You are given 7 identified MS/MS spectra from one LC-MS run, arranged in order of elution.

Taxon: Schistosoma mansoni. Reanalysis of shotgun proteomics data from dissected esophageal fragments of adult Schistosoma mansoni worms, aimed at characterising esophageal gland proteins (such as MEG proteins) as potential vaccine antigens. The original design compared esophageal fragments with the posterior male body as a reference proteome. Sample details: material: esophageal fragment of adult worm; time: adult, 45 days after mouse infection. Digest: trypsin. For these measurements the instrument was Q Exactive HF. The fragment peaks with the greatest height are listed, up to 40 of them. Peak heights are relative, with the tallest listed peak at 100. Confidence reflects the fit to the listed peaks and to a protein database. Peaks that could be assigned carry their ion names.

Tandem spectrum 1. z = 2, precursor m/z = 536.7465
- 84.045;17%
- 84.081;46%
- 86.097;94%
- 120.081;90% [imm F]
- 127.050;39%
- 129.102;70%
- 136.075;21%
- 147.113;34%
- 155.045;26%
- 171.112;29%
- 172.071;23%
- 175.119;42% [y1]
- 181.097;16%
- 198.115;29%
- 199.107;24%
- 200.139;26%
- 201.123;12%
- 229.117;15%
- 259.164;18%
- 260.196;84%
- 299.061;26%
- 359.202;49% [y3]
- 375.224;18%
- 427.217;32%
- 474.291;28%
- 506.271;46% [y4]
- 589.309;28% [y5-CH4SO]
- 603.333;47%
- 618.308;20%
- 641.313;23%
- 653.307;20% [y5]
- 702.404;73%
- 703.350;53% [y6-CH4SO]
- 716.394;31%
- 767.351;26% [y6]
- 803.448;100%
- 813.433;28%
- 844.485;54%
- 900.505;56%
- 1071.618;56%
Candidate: TGFNM[+15.9949]FPSR, probability 0.99
Modified residues: oxidation on M5
Cleavages seen: 5 of 8
Looks chimeric with: GNPTVEVDLK (2+), giving 147.113: y1 | 172.071: b2 | 260.196: y2 | 375.224: y3 | 474.291: y4 | 603.333: y5 | 702.404: y6 | 803.448: y7 | 900.505: y8

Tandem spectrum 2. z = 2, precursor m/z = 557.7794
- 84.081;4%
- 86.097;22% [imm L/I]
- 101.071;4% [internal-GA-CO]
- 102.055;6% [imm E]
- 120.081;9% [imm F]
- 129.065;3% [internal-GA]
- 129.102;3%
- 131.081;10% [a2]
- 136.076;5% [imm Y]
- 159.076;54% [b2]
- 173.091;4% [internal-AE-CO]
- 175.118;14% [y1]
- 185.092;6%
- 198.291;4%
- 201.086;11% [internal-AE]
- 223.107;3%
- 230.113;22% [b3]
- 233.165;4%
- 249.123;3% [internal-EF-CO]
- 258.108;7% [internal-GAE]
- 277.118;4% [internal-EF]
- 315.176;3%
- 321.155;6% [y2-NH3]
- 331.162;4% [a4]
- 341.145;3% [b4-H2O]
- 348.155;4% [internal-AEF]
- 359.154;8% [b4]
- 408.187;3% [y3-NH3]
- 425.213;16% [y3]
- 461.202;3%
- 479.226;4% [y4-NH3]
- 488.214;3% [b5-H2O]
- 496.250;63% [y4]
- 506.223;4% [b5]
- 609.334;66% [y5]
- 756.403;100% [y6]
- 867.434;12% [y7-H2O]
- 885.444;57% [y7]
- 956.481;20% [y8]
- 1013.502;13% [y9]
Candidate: TGAEFIASYR, probability 0.99
Modified residues: none
Cleavages seen: 8 of 9

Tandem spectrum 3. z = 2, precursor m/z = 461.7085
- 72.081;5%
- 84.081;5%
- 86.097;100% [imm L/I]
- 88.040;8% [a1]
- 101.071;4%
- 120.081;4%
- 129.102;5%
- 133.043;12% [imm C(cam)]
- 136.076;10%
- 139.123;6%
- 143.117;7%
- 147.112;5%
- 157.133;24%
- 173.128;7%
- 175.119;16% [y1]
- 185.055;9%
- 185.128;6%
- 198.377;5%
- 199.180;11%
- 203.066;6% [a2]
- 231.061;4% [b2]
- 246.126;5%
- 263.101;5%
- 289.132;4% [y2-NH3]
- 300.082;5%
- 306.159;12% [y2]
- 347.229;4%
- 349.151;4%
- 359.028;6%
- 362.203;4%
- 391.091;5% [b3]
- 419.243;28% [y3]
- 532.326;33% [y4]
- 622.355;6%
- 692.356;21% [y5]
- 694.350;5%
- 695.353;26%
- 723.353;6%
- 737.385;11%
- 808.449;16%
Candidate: DDC[+57.0215]LLMR, probability 0.99
Modified residues: carbamidomethylation on C3
Cleavages seen: 5 of 6

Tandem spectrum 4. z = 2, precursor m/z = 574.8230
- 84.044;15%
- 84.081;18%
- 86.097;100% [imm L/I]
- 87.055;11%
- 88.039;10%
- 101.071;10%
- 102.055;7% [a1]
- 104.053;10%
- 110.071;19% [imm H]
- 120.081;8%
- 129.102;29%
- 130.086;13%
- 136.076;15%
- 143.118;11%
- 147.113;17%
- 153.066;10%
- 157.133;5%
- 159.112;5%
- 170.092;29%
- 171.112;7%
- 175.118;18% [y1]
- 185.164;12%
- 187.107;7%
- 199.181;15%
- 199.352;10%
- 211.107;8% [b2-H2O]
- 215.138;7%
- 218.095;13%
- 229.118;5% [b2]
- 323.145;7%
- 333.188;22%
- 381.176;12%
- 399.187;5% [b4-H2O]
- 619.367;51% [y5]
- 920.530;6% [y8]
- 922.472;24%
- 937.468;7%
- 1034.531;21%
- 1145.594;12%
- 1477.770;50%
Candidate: [+42.0106]-SVSTIPPHLR, probability 0.90
Modified residues: acetylation on the N-terminus
Cleavages seen: 3 of 9
Looks chimeric with: NMSVTRPFTLQDTGR (3+), giving 333.188: y3 | 937.468: y8 | 1034.531: y9 | 1477.770: y13

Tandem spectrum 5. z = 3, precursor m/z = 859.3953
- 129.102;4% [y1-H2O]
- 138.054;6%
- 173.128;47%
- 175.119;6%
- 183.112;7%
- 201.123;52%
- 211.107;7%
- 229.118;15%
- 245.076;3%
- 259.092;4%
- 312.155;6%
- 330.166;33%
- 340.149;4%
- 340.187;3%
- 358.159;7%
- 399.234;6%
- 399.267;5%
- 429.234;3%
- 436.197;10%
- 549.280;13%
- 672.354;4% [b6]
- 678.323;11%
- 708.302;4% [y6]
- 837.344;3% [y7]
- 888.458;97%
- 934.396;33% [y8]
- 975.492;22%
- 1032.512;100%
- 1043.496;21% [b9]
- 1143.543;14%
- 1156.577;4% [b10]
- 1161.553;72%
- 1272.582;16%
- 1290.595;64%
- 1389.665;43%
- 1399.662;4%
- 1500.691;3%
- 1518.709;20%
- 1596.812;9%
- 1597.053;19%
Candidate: KSLDIDQNELLDEEPETDESEK, probability 0.90
Modified residues: none
Cleavages seen: 6 of 21
Looks chimeric with: TVEVEEGSPIELTC[+57.0215]R (2+), giving 175.119: y1 | 201.123: b2 | 330.166: b3 | 429.234: b4 | 436.197: y3 | 549.280: y4 | 678.323: y5 | 888.458: y7 | 975.492: y8 | 1032.512: y9 | 1161.553: y10 | 1290.595: y11 | 1389.665: y12 | 1518.709: y13

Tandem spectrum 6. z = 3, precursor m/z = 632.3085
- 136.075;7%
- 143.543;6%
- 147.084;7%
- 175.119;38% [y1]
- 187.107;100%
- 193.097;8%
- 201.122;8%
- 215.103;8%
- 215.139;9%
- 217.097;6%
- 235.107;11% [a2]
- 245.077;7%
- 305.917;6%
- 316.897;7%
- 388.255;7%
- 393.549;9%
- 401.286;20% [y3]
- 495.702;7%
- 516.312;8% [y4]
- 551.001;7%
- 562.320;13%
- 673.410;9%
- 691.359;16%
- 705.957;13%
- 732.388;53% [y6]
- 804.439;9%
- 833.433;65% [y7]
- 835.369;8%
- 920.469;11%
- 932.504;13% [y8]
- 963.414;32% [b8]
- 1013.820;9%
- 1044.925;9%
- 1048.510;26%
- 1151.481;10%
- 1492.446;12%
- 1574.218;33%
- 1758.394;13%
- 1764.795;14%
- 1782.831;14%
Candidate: FDDDRVSQVTSEDILR, probability 0.90
Modified residues: none
Cleavages seen: 6 of 15
Looks chimeric with: DVEDLESSLQK (2+), giving 215.103: b2 | 388.255: y3 | 562.320: y5 | 691.359: y6 | 804.439: y7 | 1048.510: y9

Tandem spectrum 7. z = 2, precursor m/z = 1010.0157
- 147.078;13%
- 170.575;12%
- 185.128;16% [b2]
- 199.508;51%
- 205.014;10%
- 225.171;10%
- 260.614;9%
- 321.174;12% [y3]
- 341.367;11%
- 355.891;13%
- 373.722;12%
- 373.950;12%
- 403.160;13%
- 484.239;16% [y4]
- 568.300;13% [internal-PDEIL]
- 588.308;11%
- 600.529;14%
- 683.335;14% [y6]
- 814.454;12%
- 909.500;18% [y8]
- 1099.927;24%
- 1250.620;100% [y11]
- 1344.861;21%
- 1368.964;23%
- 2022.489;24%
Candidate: LALENDLPDEILAQYSSK, probability 0.90
Modified residues: none
Cleavages seen: 6 of 17